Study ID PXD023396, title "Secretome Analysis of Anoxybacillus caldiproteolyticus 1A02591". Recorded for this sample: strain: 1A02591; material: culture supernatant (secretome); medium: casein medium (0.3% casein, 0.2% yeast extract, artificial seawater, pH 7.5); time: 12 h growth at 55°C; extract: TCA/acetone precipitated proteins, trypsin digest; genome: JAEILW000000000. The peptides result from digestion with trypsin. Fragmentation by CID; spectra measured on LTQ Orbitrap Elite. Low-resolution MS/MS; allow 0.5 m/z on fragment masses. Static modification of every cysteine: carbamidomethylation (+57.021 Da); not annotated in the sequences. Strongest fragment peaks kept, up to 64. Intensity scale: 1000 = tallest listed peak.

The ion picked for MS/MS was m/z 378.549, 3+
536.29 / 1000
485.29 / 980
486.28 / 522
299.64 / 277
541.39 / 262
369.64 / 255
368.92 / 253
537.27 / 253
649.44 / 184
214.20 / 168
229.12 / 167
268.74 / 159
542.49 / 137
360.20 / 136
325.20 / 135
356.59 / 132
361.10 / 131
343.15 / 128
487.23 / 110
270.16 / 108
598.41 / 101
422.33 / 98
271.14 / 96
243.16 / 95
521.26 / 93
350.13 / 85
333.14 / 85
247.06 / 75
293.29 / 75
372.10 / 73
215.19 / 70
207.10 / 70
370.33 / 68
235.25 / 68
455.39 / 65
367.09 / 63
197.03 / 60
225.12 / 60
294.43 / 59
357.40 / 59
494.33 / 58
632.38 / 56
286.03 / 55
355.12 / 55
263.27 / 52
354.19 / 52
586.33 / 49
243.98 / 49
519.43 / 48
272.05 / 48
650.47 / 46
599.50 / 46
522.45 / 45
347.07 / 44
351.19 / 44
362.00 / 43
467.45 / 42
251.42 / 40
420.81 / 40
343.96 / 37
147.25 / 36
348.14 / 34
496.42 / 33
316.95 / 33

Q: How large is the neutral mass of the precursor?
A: It is 1132.625 Da, since (m/z − 1.00728) × 3 gives that value.

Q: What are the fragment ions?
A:
y_3	422.33
y_4	536.29
y_4++	268.74
y_5	649.44
y_5++	325.20
b_4	485.29
b_5	598.41
b_5++	299.64
b_6++	356.59
b_7++	420.81
b_2-H2O	225.12
b_3-H2O	354.19
b_2 or b_4++	243.16
y_4 isotope	537.27
b_5 isotope	599.50
y_5 isotope	650.47

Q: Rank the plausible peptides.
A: KNEIINQFK, secure